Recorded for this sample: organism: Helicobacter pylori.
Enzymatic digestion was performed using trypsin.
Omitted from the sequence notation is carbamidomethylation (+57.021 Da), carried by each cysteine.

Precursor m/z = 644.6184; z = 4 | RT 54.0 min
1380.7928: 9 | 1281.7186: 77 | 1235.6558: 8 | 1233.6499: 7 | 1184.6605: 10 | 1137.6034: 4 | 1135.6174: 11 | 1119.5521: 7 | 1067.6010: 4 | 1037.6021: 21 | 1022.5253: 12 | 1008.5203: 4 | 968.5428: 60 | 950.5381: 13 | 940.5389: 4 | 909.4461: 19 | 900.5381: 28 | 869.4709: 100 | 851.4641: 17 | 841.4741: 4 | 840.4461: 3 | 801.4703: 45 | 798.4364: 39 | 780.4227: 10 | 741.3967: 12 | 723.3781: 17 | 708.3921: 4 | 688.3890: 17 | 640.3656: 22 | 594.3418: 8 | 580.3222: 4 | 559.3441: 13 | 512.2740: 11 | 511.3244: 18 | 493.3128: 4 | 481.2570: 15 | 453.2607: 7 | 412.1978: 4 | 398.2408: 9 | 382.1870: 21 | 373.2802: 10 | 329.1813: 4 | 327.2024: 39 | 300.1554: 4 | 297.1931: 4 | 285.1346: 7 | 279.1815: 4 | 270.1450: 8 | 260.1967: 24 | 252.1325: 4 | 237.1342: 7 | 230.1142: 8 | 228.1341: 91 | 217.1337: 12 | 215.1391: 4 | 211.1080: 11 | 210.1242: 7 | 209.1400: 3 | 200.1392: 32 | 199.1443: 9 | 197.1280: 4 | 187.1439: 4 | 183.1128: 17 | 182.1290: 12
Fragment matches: 260.1967 = y2, 373.2802 = y3, 187.1439 = y3++, 559.3441 = y5, 688.3890 = y6, 801.4703 = y7, 900.5381 = y8, 1037.6021 = y9, 1184.6605 = y10, 1281.7186 = y11, 1380.7928 = y12, 297.1931 = b3, 398.2408 = b4, 511.3244 = b5, 640.3656 = b6, 798.4364 = b8, 869.4709 = b9, 968.5428 = b10, 1067.6010 = b11, 279.1815 = b3-H2O, 493.3128 = b5-H2O, 780.4227 = b8-H2O, 851.4641 = b9-H2O, 950.5381 = b10-H2O, 841.4741 = a9, 940.5389 = a10, 197.1280 = internal-VP, 199.1443 = internal-VV, 200.1392 = internal-VQ-CO, 209.1400 = internal-HV-CO, 215.1391 = internal-TL, 228.1341 = internal-VQ, 230.1142 = internal-TGA, 237.1342 = internal-HV, 252.1325 = internal-PAT-H2O, 270.1450 = internal-PAT, 285.1346 = internal-FH, 300.1554 = internal-LEG, 327.2024 = internal-VVQ, 329.1813 = internal-TGAV, 382.1870 = internal-PFH, 481.2570 = internal-VPFH, 512.2740 = internal-PATLE, 594.3418 = internal-PFHVL, 723.3781 = internal-PFHVLE
Interpretation: KPATLETGAVVQVPFHVLEGEIIK
Conf.: 0.99
Mods: none; Elemental formula: C119H195N29O34; Precursor mass error: +0.9 ppm; Bonds covered: 18 of 23; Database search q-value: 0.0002; Source protein: Elongation factor P (efp, P56004); Organism: Helicobacter pylori